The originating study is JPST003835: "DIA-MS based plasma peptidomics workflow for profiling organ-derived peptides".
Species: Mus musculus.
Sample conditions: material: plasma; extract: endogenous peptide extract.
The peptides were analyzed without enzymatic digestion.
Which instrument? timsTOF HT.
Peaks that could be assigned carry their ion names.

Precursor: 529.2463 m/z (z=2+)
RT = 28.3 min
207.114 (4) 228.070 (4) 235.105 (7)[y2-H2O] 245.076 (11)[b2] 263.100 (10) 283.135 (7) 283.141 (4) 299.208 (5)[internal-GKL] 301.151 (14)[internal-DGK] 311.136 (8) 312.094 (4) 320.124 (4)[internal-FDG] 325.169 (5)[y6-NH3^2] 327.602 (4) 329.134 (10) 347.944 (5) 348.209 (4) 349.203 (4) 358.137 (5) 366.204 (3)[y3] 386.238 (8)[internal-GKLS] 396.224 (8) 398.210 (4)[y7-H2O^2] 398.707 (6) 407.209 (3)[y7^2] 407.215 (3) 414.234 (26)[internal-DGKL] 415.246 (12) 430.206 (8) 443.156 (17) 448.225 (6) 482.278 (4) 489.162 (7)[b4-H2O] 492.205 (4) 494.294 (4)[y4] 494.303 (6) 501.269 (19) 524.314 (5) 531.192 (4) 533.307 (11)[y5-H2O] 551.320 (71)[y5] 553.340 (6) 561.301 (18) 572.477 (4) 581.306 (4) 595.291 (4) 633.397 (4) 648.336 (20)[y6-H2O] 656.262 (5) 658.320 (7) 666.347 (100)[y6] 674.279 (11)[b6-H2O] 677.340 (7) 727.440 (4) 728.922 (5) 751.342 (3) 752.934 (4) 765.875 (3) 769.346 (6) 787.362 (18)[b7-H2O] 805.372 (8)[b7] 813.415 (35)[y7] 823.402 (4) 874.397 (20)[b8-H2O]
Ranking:
  EDFDGKLSF [high, 99%]
Formula: C48H68N10O17
Calculated mass: 1056.4764 Da
Precursor error: +1.6 ppm
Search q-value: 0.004
From protein: EF-hand domain-containing protein D1 (Efhd1, Q9D4J1)
Position in protein: 141-149
Species: Mus musculus
Measured neutral mass: 1056.478 Da